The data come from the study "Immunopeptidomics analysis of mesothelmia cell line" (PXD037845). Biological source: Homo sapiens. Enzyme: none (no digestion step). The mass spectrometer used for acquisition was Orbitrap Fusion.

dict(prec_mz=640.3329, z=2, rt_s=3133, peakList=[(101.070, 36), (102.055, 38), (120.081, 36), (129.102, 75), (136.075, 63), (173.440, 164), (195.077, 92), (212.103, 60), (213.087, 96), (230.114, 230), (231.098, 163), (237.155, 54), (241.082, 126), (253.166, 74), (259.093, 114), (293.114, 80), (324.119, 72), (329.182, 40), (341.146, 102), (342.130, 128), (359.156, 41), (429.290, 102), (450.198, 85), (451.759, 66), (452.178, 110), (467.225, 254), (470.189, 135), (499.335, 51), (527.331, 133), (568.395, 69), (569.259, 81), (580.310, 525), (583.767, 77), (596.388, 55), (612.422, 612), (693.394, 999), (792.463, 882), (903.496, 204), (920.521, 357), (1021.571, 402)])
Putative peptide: EETQVILREY
Confidence: 99%
Chemical formula: C56H90N14O20
Monoisotopic mass: 1278.6456 Da
Intensity explained: 74%
Bonds covered: 6 of 9
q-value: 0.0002
Species: Homo sapiens
Observed mass: 1278.651 Da
Fragment matches: 693.394 is y5, 792.463 is y6, 580.310 is y4, 1021.571 is y8, 920.521 is y7, 467.225 is y3, 230.114 is int(TQ), 903.496 is y7-NH3, 231.098 is a2, 470.189 is b4-H2O, 342.130 is b3-H2O, 241.082 is b2-H2O, 259.093 is b2, 341.146 is int(ETQ-H2O), 450.198 is y3-NH3, 569.259 is b5-H2O, 293.114 is y2-H2O, 451.759 is y7-H2O^2, 136.075 is imm Y, 212.103 is int(TQ-H2O), 359.156 is int(ETQ), 329.182 is int(TQV), 102.055 is a1, 101.070 is imm Q